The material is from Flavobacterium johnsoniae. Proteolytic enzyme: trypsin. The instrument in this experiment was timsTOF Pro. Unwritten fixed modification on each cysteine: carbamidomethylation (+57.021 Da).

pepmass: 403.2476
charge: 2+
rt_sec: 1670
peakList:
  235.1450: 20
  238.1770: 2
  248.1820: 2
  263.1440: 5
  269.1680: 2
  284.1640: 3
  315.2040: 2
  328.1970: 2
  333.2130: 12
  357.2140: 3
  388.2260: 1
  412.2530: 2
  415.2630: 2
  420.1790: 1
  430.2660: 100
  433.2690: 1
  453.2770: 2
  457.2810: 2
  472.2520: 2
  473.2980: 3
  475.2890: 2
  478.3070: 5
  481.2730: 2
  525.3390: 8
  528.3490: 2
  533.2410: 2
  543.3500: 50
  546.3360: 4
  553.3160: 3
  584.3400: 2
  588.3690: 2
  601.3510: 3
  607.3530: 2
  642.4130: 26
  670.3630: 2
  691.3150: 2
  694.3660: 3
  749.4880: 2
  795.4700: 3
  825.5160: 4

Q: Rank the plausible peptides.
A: YVIPSVK, 99%

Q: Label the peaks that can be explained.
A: 235.1450 is a2 | 315.2040 is y3-H2O | 333.2130 is y3 | 412.2530 is y4-H2O | 430.2660 is y4 | 525.3390 is y5-H2O | 543.3500 is y5 | 642.4130 is y6

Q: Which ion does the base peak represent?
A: The peak at m/z 430.2660 comes from y4, that is, the last 4 residues (PSVK), charge 1+.

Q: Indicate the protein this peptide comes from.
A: Protein BatD (SAMN05444388_10997, A0A1M5S3V5), residues 95 to 101.